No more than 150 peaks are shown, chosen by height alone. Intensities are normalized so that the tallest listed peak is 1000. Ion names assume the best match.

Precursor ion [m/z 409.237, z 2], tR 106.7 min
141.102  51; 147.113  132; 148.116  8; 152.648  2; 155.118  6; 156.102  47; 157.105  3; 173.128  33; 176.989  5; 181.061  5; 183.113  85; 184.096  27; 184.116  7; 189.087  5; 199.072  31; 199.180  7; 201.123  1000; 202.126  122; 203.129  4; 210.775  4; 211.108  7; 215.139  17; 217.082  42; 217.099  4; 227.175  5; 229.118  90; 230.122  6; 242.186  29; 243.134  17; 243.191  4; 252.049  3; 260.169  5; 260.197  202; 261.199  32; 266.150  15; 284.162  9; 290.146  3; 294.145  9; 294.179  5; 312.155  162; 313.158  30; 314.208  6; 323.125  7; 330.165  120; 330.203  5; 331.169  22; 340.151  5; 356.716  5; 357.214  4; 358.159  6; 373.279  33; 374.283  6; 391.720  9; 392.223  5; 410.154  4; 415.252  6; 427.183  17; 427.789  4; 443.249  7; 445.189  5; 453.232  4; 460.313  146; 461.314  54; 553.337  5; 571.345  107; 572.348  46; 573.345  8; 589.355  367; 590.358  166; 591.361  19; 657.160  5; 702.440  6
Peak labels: 201.123 a2; 589.355 y5; 260.197 y2; 590.358 y5+i; 460.313 y4; 147.113 y1; 202.126 a2+i; 330.165 a3; 571.345 y5-H2O; 229.118 b2; 461.314 y4+i; 572.348 y5-H2O+i; 217.082 int(ES); 373.279 y3; 261.199 y2+i; 199.072 int(ES-H2O); 242.186 y2-H2O; 331.169 a3+i; 591.361 y5+2i; 215.139 int(LE-CO); 427.183 b4-H2O; 243.134 int(LE); 148.116 y1+i; 199.180 int(IL-CO); 211.108 b2-H2O; 443.249 int(LESI); 230.122 b2+i; 358.159 b3; 314.208 int(SIL); 702.440 y6; 374.283 y3+i; 340.151 b3-H2O; 445.189 b4; 189.087 int(ES-CO); 227.175 int(IL); 243.191 y2-H2O+i; 203.129 a2+2i
Rank 1: DLESILK (0.95)
Formula: C36H64N8O13
Theoretical neutral mass: 816.4593 Da
Bond coverage: 6 of 6
Measured neutral mass: 816.459 Da

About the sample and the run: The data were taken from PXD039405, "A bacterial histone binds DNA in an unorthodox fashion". Recorded for this sample: organism: Bdellovibrio bacteriovorus; material: cells; extract: whole cell extract; method: Q Exactive, HCD, 120 min gradient. The digestion used trypsin. The fragments were produced by HCD.